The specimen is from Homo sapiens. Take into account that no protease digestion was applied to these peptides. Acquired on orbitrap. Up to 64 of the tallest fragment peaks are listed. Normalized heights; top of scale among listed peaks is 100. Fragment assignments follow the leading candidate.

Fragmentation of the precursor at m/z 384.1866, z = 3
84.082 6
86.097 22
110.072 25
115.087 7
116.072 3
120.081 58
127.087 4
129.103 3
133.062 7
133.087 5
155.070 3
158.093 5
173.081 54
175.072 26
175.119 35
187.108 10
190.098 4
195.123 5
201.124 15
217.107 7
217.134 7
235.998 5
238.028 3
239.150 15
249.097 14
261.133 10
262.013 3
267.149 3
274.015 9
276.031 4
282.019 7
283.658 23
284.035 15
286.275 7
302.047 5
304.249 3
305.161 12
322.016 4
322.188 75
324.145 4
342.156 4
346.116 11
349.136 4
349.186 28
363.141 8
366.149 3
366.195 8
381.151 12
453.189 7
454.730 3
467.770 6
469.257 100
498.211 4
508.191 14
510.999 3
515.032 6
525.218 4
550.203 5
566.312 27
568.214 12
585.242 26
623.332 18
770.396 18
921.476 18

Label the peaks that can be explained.
  175.119 y1
  322.188 y2
  469.257 y3
  566.312 y4
  283.658 y4^2+
  623.332 y5
  770.396 y6
  381.151 b3
  585.242 b5
  158.093 y1-NH3
  305.161 y2-NH3
  363.141 b3-H2O
  568.214 b5-NH3
  342.156 internal HFG
  110.072 H immonium
  120.081 F immonium

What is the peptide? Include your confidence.
DQHFGPFFR
Reliability: 0.99

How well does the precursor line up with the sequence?
Expected m/z 384.1858; deviation +2.1 ppm.

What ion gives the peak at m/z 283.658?
Assignment for m/z 283.658: y4^2+, i.e. the last 4 residues (PFFR), charge 2+.

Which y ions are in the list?
y1, y2, y3, y4, y5 and y6.

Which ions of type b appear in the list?
b3 and b5.